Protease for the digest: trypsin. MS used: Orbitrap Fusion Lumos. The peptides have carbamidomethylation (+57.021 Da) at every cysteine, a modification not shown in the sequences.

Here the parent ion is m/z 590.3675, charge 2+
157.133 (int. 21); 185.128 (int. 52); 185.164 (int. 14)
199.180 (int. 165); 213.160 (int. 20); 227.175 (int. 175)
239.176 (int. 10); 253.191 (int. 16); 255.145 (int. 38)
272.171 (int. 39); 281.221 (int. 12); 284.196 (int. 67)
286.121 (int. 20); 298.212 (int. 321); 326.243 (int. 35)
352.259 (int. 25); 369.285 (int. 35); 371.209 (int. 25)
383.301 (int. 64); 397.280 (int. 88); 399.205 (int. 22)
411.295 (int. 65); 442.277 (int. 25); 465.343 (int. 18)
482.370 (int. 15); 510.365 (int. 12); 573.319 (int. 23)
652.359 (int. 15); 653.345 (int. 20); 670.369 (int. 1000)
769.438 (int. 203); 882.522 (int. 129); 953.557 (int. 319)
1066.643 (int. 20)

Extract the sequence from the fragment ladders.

The precursor is at m/z 590.3675, its charge is 2+, and its neutral mass is 1178.720 Da.

y ions read from the C-terminal end; the starting point is water plus a proton (19.018):
y2 272.171: +253.153 = possibly P + R (order not shown)
y4 442.277: +170.106 = possibly A + V, or G + L/I (order not shown)
y5 573.319: +131.042 = M
y6 670.369: +97.050 = P
y7 769.438: +99.069 = V
y8 882.522: +113.084 = L/I
y9 953.557: +71.035 = A
y10 1066.643: +113.086 = L/I
Remainder from the last y ion to MH+: 113.08 = L/I

b ions: N-terminus first, starting mass one proton (1.007):
b2 227.175: +226.168 = perhaps L/I + L/I
b3 298.212: +71.037 = A
b4 411.295: +113.083 = L/I
b5 510.365: +99.070 = V

The steps fix LLALVPM[170.106 Da][253.153 Da], where a mass stands for residues that they leave open. L is written for L/I.

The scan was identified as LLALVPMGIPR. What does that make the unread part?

GI accounts for the 170.106 gap (calc. 170.106).
PR accounts for the 253.153 gap (calc. 253.154).
Its calculated mass is 1178.721 Da, and the precursor gives 1178.720.

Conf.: secure
Assigned peaks: y_2 272.171; y_4 442.277; y_5 573.319; y_6 670.369; y_7 769.438; y_8 882.522; y_9 953.557; y_10 1066.643; b_2 227.175; b_3 298.212; b_4 411.295; b_5 510.365; y_2-NH3 255.145; y_6-NH3 653.345; a_2 199.180; a_4 383.301; a_5 482.370; internal LA-CO 157.133; internal LA 185.128; internal LV-CO 185.164; internal LV 213.160; internal ALV 284.196; internal PMG 286.121; internal LALV 397.280; internal PMGI 399.205